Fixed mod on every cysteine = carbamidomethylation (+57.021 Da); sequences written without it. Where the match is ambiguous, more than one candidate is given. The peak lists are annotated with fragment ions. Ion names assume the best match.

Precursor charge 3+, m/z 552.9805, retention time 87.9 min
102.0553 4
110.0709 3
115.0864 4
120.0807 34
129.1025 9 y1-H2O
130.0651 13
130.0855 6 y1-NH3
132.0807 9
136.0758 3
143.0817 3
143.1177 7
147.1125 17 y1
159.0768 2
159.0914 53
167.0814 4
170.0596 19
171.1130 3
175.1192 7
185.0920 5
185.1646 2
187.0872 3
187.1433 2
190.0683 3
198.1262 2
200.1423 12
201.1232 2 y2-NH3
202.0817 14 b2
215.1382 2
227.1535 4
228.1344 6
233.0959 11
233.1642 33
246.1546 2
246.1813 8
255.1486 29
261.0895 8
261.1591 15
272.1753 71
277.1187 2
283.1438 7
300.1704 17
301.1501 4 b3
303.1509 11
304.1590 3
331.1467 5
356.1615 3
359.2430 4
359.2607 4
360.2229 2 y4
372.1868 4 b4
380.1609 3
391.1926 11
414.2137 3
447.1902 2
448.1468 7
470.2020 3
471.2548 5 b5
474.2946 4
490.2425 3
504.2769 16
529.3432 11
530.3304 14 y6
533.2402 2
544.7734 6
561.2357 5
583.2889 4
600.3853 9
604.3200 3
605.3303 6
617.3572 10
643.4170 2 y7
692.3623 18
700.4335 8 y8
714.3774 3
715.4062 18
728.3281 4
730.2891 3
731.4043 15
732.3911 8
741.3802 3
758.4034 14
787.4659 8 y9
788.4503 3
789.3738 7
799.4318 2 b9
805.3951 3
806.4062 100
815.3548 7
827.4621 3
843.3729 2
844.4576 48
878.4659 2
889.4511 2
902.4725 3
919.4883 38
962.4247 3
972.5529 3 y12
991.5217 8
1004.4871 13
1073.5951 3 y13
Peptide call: SNVAVITGGASGIGLAAAK, probability 0.90
Chemical formula: C71H125N21O24 | Mass error: -0.6 ppm | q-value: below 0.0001
Probably mixed in: WLNSMDIVK (2+), giving y2 246.1813, b2 300.1704, b3 414.2137, y4 474.2946, y5 605.3303, y6 692.3623, y7 806.4062, y8 919.4883

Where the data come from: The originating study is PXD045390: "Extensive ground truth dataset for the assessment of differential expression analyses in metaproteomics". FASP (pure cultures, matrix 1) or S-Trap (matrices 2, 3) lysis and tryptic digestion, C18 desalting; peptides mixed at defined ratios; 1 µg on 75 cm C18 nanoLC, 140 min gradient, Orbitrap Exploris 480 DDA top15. Cleaved with trypsin. Which instrument and fragmentation? Orbitrap Exploris 480 and HCD.